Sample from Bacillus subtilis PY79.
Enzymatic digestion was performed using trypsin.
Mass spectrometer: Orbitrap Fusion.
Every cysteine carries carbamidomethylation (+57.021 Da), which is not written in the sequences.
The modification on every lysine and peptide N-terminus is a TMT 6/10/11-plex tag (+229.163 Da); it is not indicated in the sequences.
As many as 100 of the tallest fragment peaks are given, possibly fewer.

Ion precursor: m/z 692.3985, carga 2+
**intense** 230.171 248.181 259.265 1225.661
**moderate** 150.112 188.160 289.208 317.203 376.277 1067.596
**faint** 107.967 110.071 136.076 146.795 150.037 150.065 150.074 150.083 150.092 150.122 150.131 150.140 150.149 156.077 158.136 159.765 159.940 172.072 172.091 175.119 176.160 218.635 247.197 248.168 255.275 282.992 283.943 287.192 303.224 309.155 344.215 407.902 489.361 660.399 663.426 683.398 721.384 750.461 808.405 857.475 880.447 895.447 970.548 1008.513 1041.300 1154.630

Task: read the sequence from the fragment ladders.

The precursor at m/z 692.3985, charge 2+, has a neutral mass of 1382.782 Da.

Take water plus a proton (19.018) as the start and read the y series from the C-terminus:
y1 376.277: +357.259 = K(+229.16)
y2 489.361: +113.084 = L/I
y4 663.426: +174.065 = tentatively S + S
y5 750.461: +87.035 = S
y7 970.548: +220.087 = a gap consistent with G + Y
y8 1067.596: +97.048 = P
Intact peptide (MH+) less the final y ion: 316.19 = S with the terminal +229.16

b ions in order from the N-terminus, measured from a proton (1.007):
b1 317.203: +316.196 = S with the terminal +229.16
b ion 808.405: +491.202 = a gap, left open
Mass difference, last b ion to MH+ minus H2O: 557.37 = a gap, left open

The complement of y 663.426 lies 87.03 from b 808.405: S
The complement of y 489.361 lies 87.03 from b 808.405: S

So far the sequence reads SP<220.087>SSSLK, with masses in place of the unread parts. Leu and Ile weigh the same, so both are written L.

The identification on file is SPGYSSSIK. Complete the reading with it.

GY accounts for the 220.087 gap (calc. 220.085).
Peptide mass: 1382.781 Da (calculated).

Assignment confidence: 0.99
Interpreted peaks: y1 at 376.277 | y2 at 489.361 | y4 at 663.426 | y5 at 750.461 | y7 at 970.548 | y8 at 1067.596 | b1 at 317.203 | b6 at 808.405 | a1 at 289.208 | p-H2O²⁺ at 683.398 | imm. Y at 136.076 | whole tag at 230.171